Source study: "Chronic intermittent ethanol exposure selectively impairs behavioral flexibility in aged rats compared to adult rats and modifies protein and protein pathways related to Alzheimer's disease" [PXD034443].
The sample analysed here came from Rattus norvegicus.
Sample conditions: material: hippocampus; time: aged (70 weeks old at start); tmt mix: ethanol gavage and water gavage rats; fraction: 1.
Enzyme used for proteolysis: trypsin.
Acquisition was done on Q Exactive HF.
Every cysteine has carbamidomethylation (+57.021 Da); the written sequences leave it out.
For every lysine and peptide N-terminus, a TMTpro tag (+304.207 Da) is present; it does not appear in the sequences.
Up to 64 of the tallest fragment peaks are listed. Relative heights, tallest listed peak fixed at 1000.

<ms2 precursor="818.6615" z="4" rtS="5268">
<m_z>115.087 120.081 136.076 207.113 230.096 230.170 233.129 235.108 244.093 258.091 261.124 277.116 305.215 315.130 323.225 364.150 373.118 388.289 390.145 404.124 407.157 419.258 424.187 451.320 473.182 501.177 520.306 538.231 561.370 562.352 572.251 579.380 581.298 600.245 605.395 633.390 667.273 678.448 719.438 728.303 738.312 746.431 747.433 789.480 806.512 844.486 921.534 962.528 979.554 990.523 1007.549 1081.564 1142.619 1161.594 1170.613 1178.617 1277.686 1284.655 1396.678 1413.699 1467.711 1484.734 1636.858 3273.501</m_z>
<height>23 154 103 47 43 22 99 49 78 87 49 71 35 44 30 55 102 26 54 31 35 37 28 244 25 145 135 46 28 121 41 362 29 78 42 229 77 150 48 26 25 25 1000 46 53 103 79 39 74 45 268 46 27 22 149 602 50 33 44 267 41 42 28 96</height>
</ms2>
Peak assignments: 120.081 (immonium F), 136.076 (immonium Y), 207.113 (int(FS-CO)), 230.096 (int(PC-CO)), 233.129 (int(PY-CO)), 235.108 (int(FS)), 244.093 (int(NE)), 258.091 (int(PC)), 261.124 (int(PY)), 305.215 (tag ion), 315.130 (int(NEA)), 364.150 (int(SFE)), 373.118 (int(PCD)), 404.124 (int(CDQ)), 407.157 (int(YNE)), 419.258 (b1), 424.187 (int(PYY)), 451.320 (y1), 501.177 (int(PCDQ)), 520.306 (b2), 538.231 (int(NPYY)), 561.370 (y2-H2O), 562.352 (y2-NH3), 579.380 (y2), 581.298 (y7-NH3^2), 600.245 (int(PCDQV)), 605.395 (a3), 633.390 (b3), 667.273 (int(PYYNE)), 678.448 (y3), 719.438 (a4), 728.303 (int(PCDQVQ)), 738.312 (int(PYYNEA)), 747.433 (b4), 789.480 (y4-NH3), 806.512 (y4), 844.486 (b5), 921.534 (y5), 979.554 (a6), 990.523 (b6-NH3), 1007.549 (b6), 1081.564 (y6), 1142.619 (a7), 1161.594 (y7-NH3), 1170.613 (b7), 1178.617 (y7), 1277.686 (y8), 1284.655 (b8), 1396.678 (b9-NH3), 1413.699 (b9), 1467.711 (b10-NH3), 1484.734 (b10)
Suggested sequence: NTLNPYYNEAFSFEVPCDQVQK
ID confidence: confident, 99%
PTMs: only the fixed ones | Share of listed intensity explained: 92% | Bond coverage: 18 of 21 | Source protein: Synaptotagmin-5 (Syt5, P47861) | Position in protein: 300-321 | Protein's organism: Rattus norvegicus | Neutral mass: 3270.617 Da